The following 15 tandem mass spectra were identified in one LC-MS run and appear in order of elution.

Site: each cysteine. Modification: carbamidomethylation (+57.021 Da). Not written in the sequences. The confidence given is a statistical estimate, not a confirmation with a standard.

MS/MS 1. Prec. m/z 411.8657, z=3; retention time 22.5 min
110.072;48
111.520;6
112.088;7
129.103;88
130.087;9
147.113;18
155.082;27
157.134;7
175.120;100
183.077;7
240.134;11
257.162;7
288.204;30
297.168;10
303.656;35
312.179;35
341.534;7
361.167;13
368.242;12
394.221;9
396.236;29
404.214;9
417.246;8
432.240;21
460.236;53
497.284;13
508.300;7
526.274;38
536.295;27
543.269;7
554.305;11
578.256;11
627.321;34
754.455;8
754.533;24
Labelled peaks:
175.120 → y1
460.236 → b4
110.072 → imm(H)
526.274 → y4
312.179 → y2
627.321 → y5
396.236 → b4-CH4SO
432.240 → a4
361.167 → b3
297.168 → b3-CH4SO
394.221 → y3-NH3
543.269 → b5-CH4SO
112.088 → imm(R-NH3)
Assignment: RM(ox)GVM(ox)TDVHR (prob. 0.99)

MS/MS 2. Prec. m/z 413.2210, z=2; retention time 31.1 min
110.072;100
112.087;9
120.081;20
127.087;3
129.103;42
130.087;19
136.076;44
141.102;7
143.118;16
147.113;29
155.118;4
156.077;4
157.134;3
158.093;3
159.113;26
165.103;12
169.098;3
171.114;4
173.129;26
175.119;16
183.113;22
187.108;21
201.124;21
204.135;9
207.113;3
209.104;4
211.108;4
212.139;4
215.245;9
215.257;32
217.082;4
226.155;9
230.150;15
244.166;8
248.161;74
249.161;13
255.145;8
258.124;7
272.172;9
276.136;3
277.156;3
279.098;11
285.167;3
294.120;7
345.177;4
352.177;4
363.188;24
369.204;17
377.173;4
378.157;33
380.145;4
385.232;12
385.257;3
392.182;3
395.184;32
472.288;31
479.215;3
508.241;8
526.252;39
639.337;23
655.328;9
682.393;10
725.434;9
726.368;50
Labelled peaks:
248.161 → y2
726.368 → y6
136.076 → imm(Y)
129.103 → y1-H2O
526.252 → y4
147.113 → y1
159.113 → a2
363.188 → y3
639.337 → y5
187.108 → b2
130.087 → y1-NH3
230.150 → y2-H2O
508.241 → y4-H2O
380.145 → internal-YDT
345.177 → y3-H2O
392.182 → internal-IYD
169.098 → b2-H2O
479.215 → internal-SIYD
Assignment: VSIYDTK (prob. 0.99)

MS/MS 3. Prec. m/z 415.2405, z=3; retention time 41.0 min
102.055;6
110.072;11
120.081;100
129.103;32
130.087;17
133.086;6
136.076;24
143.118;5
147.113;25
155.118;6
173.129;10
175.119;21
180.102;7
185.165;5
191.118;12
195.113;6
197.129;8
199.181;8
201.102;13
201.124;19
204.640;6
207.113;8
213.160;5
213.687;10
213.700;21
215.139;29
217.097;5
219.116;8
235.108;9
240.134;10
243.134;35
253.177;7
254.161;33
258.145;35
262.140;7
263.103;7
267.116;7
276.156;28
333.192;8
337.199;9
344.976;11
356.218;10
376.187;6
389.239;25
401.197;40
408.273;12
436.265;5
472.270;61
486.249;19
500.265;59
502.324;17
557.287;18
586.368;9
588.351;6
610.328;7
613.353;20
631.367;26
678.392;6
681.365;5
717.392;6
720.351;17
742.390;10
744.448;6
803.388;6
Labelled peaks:
472.270 → a4
500.265 → b4
401.197 → b3
258.145 → y2-H2O
254.161 → b2
129.103 → y1-H2O
276.156 → y2
631.367 → y5
389.239 → y3
147.113 → y1
613.353 → b5
502.324 → y4
130.087 → y1-NH3
201.102 → b3²⁺
742.390 → b6
356.218 → internal-IEI
337.199 → b3-CH4SO
744.448 → y6
102.055 → imm(E)
678.392 → b6-CH4SO
436.265 → b4-CH4SO
Assignment: RPM(ox)VIEIIEK (prob. 0.99)

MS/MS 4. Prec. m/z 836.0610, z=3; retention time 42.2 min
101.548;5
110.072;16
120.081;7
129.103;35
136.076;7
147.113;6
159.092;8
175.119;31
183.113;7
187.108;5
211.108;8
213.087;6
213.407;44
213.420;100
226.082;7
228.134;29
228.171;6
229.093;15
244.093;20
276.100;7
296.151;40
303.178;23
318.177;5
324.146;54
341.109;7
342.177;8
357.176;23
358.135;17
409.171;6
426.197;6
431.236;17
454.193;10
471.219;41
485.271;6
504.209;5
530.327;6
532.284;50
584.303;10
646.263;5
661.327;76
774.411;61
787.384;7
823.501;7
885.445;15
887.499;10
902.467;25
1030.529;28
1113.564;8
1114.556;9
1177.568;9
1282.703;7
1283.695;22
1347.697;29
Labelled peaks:
661.327 → y5
774.411 → y6
532.284 → y4
471.219 → b4
175.119 → y1
228.134 → b2
1030.529 → y8
902.467 → y7
303.178 → y2
357.176 → internal-NEI
244.093 → internal-NE
431.236 → y3
358.135 → internal-NNE
229.093 → internal-NN
885.445 → y7-NH3
584.303 → b5
454.193 → b4-NH3
1177.568 → y9
1113.564 → y9-CH4SO
211.108 → b2-NH3
342.177 → b3
276.100 → internal-QM(ox)
226.082 → internal-NE-H2O
504.209 → internal-DQLM(ox)
Assignment: INNEIDQLM(ox)NQM(ox)QQIETQQR (prob. 0.99)

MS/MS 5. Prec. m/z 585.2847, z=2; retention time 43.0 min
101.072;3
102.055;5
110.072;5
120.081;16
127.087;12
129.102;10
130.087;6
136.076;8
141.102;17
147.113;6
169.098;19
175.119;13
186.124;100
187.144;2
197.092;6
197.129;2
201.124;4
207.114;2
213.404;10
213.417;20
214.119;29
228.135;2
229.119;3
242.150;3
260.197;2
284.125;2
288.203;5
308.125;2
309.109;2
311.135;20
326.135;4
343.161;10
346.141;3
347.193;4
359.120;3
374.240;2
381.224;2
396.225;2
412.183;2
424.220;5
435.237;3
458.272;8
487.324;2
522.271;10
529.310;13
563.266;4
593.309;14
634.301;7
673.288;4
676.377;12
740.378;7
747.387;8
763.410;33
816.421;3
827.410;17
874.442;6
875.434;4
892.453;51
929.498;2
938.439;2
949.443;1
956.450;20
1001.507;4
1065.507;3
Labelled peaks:
186.124 → a2
892.453 → y8-CH4SO
763.410 → y7-CH4SO
214.119 → b2
956.450 → y8
827.410 → y7
120.081 → imm(F)
593.309 → y5
529.310 → y5-CH4SO
175.119 → y1
676.377 → y6-CH4SO
522.271 → y4
343.161 → b3
458.272 → y4-CH4SO
740.378 → y6
197.092 → b2-NH3
288.203 → y2
102.055 → imm(E)
326.135 → b3-NH3
201.124 → internal-VE-CO
229.119 → internal-VE
435.237 → y3
938.439 → y8-H2O
412.183 → b4-H2O
Assignment: NVESFASM(ox)LR (prob. 0.99)
Probable co-eluting peptide: TREGNDLYHEM(ox)IESGVINLK, 4+, precursor 584.29. Ions: y1 147.113, y2 260.197, y3 374.240, y4 487.324, b6 673.288, b8 949.443

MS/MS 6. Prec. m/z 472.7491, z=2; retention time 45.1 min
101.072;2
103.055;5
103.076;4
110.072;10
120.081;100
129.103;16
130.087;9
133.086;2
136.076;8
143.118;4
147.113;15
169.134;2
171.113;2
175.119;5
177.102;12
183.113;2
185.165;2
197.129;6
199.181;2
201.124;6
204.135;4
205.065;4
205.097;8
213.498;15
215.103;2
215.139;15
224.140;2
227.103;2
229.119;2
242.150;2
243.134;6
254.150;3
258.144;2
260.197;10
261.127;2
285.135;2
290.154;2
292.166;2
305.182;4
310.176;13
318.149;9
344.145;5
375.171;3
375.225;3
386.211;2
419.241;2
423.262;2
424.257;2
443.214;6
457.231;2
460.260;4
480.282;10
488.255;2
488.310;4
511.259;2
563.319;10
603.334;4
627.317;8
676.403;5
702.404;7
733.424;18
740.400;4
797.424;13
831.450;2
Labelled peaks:
120.081 → imm(F)
733.424 → y7-CH4SO
129.103 → y1-H2O
147.113 → y1
797.424 → y7
310.176 → y2
177.102 → a2
563.319 → y5-CH4SO
480.282 → y4
130.087 → y1-NH3
318.149 → internal-GIM(ox)
627.317 → y5
136.076 → imm(Y)
205.097 → b2
676.403 → y6-CH4SO
143.118 → internal-GI-CO
205.065 → internal-M(ox)G
740.400 → y6
375.171 → internal-GIM(ox)G
292.166 → y2-H2O
171.113 → internal-GI
423.262 → y3
261.127 → internal-IM(ox)
Assignment: FGIM(ox)GLYK (prob. 0.99)

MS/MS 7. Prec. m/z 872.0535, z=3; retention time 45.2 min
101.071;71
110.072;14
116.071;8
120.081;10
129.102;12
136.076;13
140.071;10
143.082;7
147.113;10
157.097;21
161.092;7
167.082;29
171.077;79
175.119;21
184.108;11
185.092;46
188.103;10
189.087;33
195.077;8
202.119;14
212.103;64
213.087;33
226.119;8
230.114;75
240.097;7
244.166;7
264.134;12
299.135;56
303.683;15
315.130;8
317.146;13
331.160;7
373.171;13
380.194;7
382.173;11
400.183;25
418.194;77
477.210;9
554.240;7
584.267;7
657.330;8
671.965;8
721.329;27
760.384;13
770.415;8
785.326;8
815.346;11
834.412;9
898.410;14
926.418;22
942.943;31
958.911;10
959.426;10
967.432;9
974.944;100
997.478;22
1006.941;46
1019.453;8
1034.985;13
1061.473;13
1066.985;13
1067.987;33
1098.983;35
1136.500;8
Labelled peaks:
974.944 → y17-CH4SO²⁺
171.077 → b2-H2O
418.194 → b4
101.071 → imm(Q)
299.135 → b3-H2O
1006.941 → y17²⁺
1098.983 → y19²⁺
189.087 → b2
721.329 → y12-H2O²⁺
400.183 → b4-H2O
997.478 → y9-CH4SO
175.119 → y1
898.410 → y8
110.072 → imm(H)
1066.985 → y19-CH4SO²⁺
1061.473 → y9
317.146 → b3
136.076 → imm(Y)
120.081 → imm(F)
834.412 → y8-CH4SO
785.326 → y7
331.160 → internal-TQT
584.267 → b6-H2O
161.092 → a2
554.240 → internal-PPCQA
Assignment: STQTPSPPCQAFNHYLSAM(ox)ASM(ox)R (prob. 0.90)

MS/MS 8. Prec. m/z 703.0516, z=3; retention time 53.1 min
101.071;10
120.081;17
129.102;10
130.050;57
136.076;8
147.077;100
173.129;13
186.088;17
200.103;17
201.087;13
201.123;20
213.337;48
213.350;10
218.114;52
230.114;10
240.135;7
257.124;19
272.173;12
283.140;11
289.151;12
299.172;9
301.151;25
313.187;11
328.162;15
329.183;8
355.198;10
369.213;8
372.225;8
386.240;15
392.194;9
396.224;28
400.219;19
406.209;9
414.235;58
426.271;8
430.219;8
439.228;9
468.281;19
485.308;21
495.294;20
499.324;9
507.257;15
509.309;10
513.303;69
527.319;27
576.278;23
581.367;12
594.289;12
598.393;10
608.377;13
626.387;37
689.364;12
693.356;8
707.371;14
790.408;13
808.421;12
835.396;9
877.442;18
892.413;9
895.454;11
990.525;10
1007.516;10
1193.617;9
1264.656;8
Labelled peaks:
147.077 → y1
513.303 → b6
130.050 → y1-NH3
218.114 → y2
626.387 → b7
301.151 → internal-TGAA
485.308 → a6
201.123 → b2
495.294 → b6-H2O
257.124 → internal-GQA
400.219 → b5
200.103 → y2-H2O
507.257 → internal-PPPGGT
328.162 → internal-GQAA
173.129 → a2
608.377 → b7-H2O
201.087 → y2-NH3
289.151 → y3
313.187 → internal-GAAL
101.071 → imm(Q)
230.114 → internal-TGA
598.393 → a7
406.209 → internal-PPPGG
299.172 → internal-LGQ
372.225 → a5
329.183 → b4
240.135 → b3-H2O
Assignment: VTGAALIPPPGGTSLTSLGQAAQ (prob. 0.90)

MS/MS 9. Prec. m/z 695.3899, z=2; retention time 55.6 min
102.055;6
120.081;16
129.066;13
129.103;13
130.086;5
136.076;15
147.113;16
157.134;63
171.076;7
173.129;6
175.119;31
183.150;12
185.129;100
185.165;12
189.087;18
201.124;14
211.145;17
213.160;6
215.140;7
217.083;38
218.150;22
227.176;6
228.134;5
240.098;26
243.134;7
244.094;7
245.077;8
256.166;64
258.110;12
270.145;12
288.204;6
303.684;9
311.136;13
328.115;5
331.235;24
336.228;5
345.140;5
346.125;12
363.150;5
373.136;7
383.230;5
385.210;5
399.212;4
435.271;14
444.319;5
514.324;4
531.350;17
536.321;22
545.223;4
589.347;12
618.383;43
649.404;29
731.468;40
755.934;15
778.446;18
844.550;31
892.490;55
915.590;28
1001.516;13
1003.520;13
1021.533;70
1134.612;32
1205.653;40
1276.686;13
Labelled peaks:
185.129 → b2
1021.533 → y8
256.166 → b3
157.134 → a2
892.490 → y7
1205.653 → y10
1134.612 → y9
175.119 → y1
649.404 → y5
536.321 → y4
778.446 → y6
120.081 → imm(F)
435.271 → y3
1003.520 → y8-H2O
1276.686 → y11
243.134 → internal-LE
215.140 → internal-LT
373.136 → internal-ENE
244.094 → internal-EN
102.055 → imm(E)
288.204 → y2
385.210 → internal-AALE
Assignment: IAALENELTFLR (prob. 0.99)

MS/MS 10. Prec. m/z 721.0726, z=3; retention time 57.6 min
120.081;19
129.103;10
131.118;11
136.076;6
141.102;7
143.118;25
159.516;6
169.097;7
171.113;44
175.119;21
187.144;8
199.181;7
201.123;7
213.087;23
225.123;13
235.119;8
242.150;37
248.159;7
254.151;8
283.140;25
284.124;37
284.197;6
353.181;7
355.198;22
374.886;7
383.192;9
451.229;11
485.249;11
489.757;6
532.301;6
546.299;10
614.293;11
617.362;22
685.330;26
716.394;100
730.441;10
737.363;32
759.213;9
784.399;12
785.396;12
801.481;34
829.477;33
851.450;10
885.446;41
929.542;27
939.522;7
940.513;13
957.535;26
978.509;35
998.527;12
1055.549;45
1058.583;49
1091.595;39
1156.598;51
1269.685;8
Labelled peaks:
716.394 → y7
1091.595 → b9
242.150 → b2
978.509 → b8
829.477 → y8
737.363 → internal-PHLLEM(ox)
957.535 → y9
283.140 → internal-PAN
940.513 → y9-NH3
225.123 → b2-NH3
546.299 → b9²⁺
129.103 → y1-H2O
939.522 → y9-H2O
248.159 → y2
489.757 → b8²⁺
Assignment: LQPHLLEM(ox)LIQLPANSVTK (prob. 0.90)
Probable co-eluting peptide: VALTGLTVAEYFR, 2+, precursor 720.40. Ions: b2 171.113, y1 175.119, b3 284.197, y3 485.249, y4 614.293, y5 685.330, y6 784.399, y7 885.446, y8 998.527, y9 1055.549, y10 1156.598, y11 1269.685

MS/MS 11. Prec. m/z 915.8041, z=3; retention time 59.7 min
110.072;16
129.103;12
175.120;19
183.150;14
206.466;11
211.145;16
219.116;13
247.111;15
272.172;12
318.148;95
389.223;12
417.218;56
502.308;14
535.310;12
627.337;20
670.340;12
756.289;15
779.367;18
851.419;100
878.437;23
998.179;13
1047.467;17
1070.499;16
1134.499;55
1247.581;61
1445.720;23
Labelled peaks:
318.148 → b3
1247.581 → y11
417.218 → b4
1134.499 → y10
1445.720 → y13
627.337 → y5
175.120 → y1
1047.467 → y9
211.145 → internal-PI
1070.499 → y10-CH4SO
110.072 → imm(H)
247.111 → internal-M(ox)V
183.150 → internal-PI-CO
219.116 → internal-M(ox)V-CO
389.223 → a4
Assignment: GLM(ox)VITGSESPIVVVLSGSM(ox)EPAFHR (prob. 0.90)

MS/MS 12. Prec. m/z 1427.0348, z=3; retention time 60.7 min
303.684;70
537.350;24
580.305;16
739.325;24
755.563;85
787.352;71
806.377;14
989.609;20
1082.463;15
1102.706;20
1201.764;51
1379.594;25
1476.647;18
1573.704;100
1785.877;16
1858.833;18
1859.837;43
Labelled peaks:
1573.704 → y13
787.352 → y13²⁺
1201.764 → b11
1379.594 → y11
537.350 → b5
989.609 → b9
1102.706 → b10
1858.833 → y16
1476.647 → y12
580.305 → y4
1082.463 → y8
Assignment: RPAVLPLLELVGESGNNTSTDGSLPSTPPPAEEEEDELYR (prob. 0.90)

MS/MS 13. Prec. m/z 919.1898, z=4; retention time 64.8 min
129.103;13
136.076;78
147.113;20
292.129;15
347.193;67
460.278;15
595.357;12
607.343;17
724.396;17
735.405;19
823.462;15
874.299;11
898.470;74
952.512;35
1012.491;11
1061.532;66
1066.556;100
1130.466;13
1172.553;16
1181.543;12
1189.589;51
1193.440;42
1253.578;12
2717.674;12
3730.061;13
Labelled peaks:
1066.556 → b9
136.076 → imm(Y)
898.470 → y7
347.193 → y3
1061.532 → y8
1189.589 → y9
952.512 → b8
147.113 → y1
735.405 → y6
607.343 → y5
724.396 → b6
460.278 → y4
292.129 → internal-QY
823.462 → b7
129.103 → y1-H2O
595.357 → b5
Assignment: IRLPDEVENPGM(ox)NSGM(ox)LEEDLIQYYQFLAEK (prob. 0.90)

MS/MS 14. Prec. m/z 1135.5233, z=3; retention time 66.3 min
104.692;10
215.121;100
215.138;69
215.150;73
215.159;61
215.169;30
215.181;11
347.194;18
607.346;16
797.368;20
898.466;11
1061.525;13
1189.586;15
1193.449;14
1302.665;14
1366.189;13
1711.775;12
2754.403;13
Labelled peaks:
797.368 → b7
347.194 → y3
607.346 → y5
1189.586 → y9
1302.665 → y10
1061.525 → y8
898.466 → y7
Assignment: LPDEVENPGM(ox)NSGM(ox)LEEDLIQYYQFLAEK (prob. 0.90)

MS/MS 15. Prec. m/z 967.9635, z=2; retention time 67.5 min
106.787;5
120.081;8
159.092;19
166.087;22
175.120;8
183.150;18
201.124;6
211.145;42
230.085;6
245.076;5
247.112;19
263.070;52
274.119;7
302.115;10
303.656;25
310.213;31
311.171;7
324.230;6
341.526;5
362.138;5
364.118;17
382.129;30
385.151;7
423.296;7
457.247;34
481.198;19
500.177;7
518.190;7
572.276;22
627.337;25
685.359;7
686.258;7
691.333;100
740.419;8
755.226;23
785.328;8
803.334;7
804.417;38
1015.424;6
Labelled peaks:
691.333 → y6
263.070 → internal-M(ox)D
211.145 → internal-LP
804.417 → y7
457.247 → internal-PLVM(ox)
310.213 → internal-VLP
382.129 → y3
627.337 → y6-CH4SO
572.276 → internal-PLVM(ox)D
247.112 → internal-VM(ox)
159.092 → imm(W)
481.198 → y4
183.150 → internal-LP-CO
364.118 → y3-H2O
302.115 → b2
740.419 → y7-CH4SO
785.328 → b6-H2O
500.177 → b4-H2O
803.334 → b6
518.190 → b4
274.119 → a2
423.296 → internal-VLPL
686.258 → b5-H2O
324.230 → internal-LPL
1015.424 → b8-NH3
201.124 → internal-TV
245.076 → internal-DE
362.138 → internal-VM(ox)D
Assignment: WDESWVQTVLPLVM(ox)DT (prob. 0.90)

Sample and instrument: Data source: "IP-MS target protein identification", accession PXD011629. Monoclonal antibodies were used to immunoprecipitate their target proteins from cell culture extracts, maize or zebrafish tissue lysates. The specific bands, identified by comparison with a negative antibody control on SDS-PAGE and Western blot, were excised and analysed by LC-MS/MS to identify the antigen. Antibody cross-linked to CNBr-activated Sepharose 4B, pull-down from membrane or nuclear extracts; target band excised from Coomassie-stained SDS-PAGE, in-gel digested; LC-MS/MS on Q Exactive or LTQ Orbitrap Velos. The sample: material: SDS-PAGE gel band of immunoprecipitate; treatment: immunoprecipitation with monoclonal antibody; extract: antibody pull-down, in-gel digest. Digest: trypsin. Peptides were fragmented with HCD.